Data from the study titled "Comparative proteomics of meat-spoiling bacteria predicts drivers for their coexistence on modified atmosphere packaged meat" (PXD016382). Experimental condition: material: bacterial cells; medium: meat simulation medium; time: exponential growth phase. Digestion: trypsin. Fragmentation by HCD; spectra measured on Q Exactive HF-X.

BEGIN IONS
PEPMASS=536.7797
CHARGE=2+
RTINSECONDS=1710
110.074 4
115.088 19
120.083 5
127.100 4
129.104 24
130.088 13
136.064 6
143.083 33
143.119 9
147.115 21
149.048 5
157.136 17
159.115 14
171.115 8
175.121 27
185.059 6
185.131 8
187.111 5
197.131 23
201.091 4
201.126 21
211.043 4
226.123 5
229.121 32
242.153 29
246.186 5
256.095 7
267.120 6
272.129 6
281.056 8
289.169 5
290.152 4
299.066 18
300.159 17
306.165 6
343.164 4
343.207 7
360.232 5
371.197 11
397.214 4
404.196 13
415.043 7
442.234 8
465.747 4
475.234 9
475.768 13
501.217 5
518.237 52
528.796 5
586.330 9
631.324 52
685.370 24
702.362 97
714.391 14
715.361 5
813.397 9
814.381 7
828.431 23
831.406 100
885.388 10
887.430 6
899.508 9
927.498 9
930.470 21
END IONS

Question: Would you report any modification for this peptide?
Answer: Negative.

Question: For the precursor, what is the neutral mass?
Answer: 1071.545 Da [(m/z − 1.00728) × 2].

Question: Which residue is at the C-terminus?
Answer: Arginine (R).

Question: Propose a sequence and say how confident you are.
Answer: AAVEAINNDR
Reliability: almost certain

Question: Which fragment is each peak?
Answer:
- y1, 175.121
- y2, 290.152
- y3, 404.196
- y4, 518.237
- y5, 631.324
- y6, 702.362
- y7, 831.406
- y8, 930.470
- b2, 143.083
- b3, 242.153
- b4, 371.197
- b5, 442.234
- y4-17, 501.217
- y7-18, 813.397
- y7-17, 814.381
- a2, 115.088
- internal-AV-28, 143.119
- internal-AI-28, 157.136
- internal-AV, 171.115
- internal-AI, 185.131
- internal-EA, 201.091
- internal-VE-28, 201.126
- internal-VE, 229.121
- internal-AVE, 300.159
Probable co-eluting peptide: LRSEIDNVK [z=2] - y1 147.115, y2 246.186, y3 360.232, b6 714.391, b7 828.431, b8 927.498